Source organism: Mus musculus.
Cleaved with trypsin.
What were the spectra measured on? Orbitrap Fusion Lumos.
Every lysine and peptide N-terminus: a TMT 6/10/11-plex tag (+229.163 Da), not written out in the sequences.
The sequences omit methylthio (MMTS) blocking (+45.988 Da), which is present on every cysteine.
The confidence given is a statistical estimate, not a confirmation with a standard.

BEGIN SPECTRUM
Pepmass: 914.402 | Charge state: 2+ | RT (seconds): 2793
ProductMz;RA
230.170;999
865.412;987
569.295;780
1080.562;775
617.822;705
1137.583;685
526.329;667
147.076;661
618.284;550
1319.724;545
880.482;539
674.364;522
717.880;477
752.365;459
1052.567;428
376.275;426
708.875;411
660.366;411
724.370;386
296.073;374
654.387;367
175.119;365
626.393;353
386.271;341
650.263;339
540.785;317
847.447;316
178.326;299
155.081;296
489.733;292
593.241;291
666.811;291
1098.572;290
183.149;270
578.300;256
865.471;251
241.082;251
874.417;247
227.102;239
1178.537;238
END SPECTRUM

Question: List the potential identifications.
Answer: RAS[Phospho]GAPEAEGPLSCQ
How sure: confident

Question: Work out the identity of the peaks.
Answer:
147.076,y1
155.081,int GP
227.102,int PE
230.170,intact tag
296.073,y2
386.271,b1
489.733,b7++
526.329,b3-H3PO4
540.785,b9-H3PO4++
569.295,b10-H3PO4++
593.241,y5
617.822,b11-H3PO4++
618.284,b10++
650.263,y6
654.387,b5-H3PO4
666.811,b11++
674.364,b12-H3PO4++
717.880,b13-H3PO4++
724.370,a5
752.365,b5
865.412,prec-H3PO4++
880.482,b7-H3PO4
1080.562,b9-H3PO4
1137.583,b10-H3PO4
1178.537,b9